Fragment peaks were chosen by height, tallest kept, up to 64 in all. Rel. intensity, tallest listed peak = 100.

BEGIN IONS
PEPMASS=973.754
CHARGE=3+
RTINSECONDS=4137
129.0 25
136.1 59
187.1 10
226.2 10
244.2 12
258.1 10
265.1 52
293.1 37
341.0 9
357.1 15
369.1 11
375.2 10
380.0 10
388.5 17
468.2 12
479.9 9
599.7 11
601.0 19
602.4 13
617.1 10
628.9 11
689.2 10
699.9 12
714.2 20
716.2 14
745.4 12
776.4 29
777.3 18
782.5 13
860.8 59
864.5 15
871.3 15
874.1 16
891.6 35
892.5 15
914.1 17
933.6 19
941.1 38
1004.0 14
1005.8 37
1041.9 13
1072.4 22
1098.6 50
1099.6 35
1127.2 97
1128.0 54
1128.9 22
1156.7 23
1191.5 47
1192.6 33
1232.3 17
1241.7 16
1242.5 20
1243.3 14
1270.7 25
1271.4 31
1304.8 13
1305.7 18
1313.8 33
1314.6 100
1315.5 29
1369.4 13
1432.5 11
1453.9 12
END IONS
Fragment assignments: y7 = 776.4; y15^2+ = 782.5; y18^2+ +VSM = 941.1; y21^2+ +GEE = 1098.6; y22^2+ +G = 1127.2; y23^2+ +E = 1191.5; y24^2+ +T = 1242.5; y25^2+ +G = 1270.7; y26^2+ +S = 1313.8; b2 +YE = 293.1; b3 +S = 380.0; b21^2+ = 1072.4; a2 = 265.1; y8 or y17^2+ = 891.6; y19^2+ or b20-18^2+ = 1005.8; imm(Y) = 136.1; y7 iso1 = 777.3
Sequence: YESGTEGGEEVSMGGVEWSGDGSGMLRR
Reliability: 0.90
Not ruled out: none
Modifications: none | Explained intensity: 41% | Bond coverage: 9 of 27

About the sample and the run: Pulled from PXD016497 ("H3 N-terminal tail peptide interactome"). The biological source of the sample is Xenopus laevis. The sample: material: egg extract; extract: biotinylated H3.3 N-terminal tail peptide pull-down, streptavidin beads. Digestion of the proteins employed trypsin. Spectra from Orbitrap Fusion, fragmentation method HCD. Expect fragment mass errors of up to 0.5 m/z.